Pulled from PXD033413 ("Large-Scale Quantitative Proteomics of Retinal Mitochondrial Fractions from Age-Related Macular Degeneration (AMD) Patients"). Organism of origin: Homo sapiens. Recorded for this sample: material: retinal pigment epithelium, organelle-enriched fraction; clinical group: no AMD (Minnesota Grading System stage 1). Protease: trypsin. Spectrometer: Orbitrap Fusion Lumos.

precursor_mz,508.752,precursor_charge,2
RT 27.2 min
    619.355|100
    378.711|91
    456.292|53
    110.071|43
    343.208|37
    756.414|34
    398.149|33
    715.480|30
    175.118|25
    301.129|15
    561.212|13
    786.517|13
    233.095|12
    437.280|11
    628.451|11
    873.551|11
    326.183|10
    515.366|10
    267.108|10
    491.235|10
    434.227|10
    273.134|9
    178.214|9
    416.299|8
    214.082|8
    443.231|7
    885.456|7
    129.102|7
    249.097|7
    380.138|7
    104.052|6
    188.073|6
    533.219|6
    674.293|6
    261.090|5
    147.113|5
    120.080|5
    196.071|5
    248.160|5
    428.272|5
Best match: MEHYLPAR
How sure: 99%
Molecular formula: C45H69N13O12S; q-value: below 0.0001; Source protein: Tyrosine-protein phosphatase non-receptor type 13 (PTPN13, Q12923); Residues: 726-733; Taxon: Homo sapiens; Measured neutral mass: 1015.489 Da
Peak assignments:
y(5): 619.355
y(6) 2+: 378.711
y(4): 456.292
immonium H: 110.071
y(3): 343.208
y(6): 756.414
b(3): 398.149
y(1): 175.118
int(HY): 301.129
b(4): 561.212
a(2): 233.095
y(3)-NH3: 326.183
int(EH): 267.108
y(7)-H2O 2+: 434.227
int(HY-CO): 273.134
y(7) 2+: 443.231
y(7): 885.456
int(EH-H2O): 249.097
b(3)-H2O: 380.138
immonium M: 104.052
a(4): 533.219
b(5): 674.293
b(2): 261.090
Probable co-eluting peptide: GSSASLVLKR, 2+, precursor 509.31. Ions: y(3) 416.299, y(4) 515.366, y(5) 628.451, y(6) 715.480, y(7) 786.517, y(8) 873.551